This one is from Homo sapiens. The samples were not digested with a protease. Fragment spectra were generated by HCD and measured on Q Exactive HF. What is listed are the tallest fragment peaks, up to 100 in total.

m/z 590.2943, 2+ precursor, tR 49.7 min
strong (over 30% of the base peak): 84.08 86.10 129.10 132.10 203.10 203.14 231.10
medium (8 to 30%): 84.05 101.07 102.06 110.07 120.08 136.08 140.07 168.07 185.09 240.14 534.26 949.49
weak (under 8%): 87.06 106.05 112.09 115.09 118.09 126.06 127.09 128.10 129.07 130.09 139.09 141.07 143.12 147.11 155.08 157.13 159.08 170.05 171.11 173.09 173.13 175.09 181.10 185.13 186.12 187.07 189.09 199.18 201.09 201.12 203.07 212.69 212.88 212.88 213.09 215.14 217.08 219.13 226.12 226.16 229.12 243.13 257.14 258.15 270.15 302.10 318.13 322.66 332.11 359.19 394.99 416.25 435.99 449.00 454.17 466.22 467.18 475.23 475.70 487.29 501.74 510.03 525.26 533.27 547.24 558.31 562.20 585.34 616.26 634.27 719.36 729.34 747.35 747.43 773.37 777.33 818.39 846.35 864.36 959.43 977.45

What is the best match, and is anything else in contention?
TESDEKSSIAL
Match probability: 0.99

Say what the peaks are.
84.05 is imm E-H2O, 84.08 is imm K-NH3, 86.10 is imm L/I, 102.06 is imm E, 132.10 is y1, 173.13 is int(SI-CO), 185.13 is y2-H2O, 189.09 is int(ES-CO), 201.12 is int(SI), 203.07 is int(SD), 203.10 is a2, 203.14 is y2, 213.09 is b2-H2O, 217.08 is int(ES), 231.10 is b2, 240.14 is int(EK-H2O), 258.15 is int(EK), 318.13 is b3, 332.11 is int(ESD), 359.19 is int(SSIA), 416.25 is int(KSSI), 562.20 is b5, 747.43 is y7, 777.33 is b7, 846.35 is b8-H2O, 864.36 is b8, 949.49 is y9, 959.43 is b9-H2O, 977.45 is b9

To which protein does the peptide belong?
AT-rich interactive domain-containing protein 1B (ARID1B, Q8NFD5), residues 1825 to 1835.

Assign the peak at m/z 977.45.
m/z 977.45 is labelled b9, which refers to the first 9 residues (TESDEKSSI), charge 1+.